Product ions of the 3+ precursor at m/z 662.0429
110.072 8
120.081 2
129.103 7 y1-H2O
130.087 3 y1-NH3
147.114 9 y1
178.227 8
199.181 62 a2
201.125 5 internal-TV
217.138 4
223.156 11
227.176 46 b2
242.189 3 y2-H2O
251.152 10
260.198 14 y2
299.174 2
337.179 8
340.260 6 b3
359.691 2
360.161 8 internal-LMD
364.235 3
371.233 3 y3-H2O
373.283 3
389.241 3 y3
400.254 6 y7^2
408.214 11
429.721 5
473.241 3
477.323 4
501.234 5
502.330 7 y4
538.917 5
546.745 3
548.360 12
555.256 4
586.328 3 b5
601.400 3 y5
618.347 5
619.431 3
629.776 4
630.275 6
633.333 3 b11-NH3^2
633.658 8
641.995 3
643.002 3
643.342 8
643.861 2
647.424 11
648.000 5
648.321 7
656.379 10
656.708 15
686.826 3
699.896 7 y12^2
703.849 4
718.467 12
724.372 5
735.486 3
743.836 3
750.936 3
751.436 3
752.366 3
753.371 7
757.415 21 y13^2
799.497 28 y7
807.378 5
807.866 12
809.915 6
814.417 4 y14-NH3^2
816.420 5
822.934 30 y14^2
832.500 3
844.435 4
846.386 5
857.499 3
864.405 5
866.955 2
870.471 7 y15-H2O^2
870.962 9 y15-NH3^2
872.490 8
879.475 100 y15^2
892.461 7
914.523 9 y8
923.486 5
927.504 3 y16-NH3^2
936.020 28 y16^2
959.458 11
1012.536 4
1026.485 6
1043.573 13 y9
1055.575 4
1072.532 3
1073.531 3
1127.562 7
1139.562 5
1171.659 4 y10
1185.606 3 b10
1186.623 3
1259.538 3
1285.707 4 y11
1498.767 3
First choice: ILLMDLNKEDPTVLELK (99%)
PTMs: none
Formula: C89H154N20O28S
Calculated monoisotopic mass: 1983.0962 Da
Cleavages seen: 15 of 16
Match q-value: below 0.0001
Observed mass: 1983.107 Da

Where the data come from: The peptides result from digestion with trypsin. Measured on Orbitrap Fusion Lumos (HCD).